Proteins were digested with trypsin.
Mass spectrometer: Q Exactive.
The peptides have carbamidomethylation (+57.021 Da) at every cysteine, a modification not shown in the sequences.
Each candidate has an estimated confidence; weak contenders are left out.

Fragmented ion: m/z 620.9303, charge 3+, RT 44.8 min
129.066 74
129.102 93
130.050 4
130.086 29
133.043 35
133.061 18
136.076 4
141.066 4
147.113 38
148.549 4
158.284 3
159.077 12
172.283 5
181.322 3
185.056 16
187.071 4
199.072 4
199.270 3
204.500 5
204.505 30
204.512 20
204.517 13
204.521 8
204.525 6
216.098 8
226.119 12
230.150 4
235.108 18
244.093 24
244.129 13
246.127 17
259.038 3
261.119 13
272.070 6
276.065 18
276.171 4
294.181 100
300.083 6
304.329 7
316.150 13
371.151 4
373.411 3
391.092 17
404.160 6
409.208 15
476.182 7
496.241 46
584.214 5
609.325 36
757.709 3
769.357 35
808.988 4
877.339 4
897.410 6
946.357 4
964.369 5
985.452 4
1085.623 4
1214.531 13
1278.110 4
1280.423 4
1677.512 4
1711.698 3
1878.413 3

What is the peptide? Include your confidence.
GADCDKTESQCLSDFK (high)

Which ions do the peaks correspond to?
y2 294.181; y1-H2O 129.102; b2 129.066; y4 496.241; y1 147.113; y5 609.325; Imm-C(cam) 133.043; y6 769.357; y1-NH3 130.086; b3 244.093; DC internal 276.065; DCD internal 391.092; y3 409.208; y10 1214.531; DK internal 244.129; LSD internal 316.150; AD-CO internal 159.077; a3 216.098; CLSD internal 476.182; CDK internal 404.160; y7 897.410; b9 964.369; y2-H2O 276.171; KT internal 230.150; b9-H2O 946.357; AD internal 187.071; b8 877.339

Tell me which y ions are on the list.
y1, y2, y3, y4, y5, y6, y7 and y10.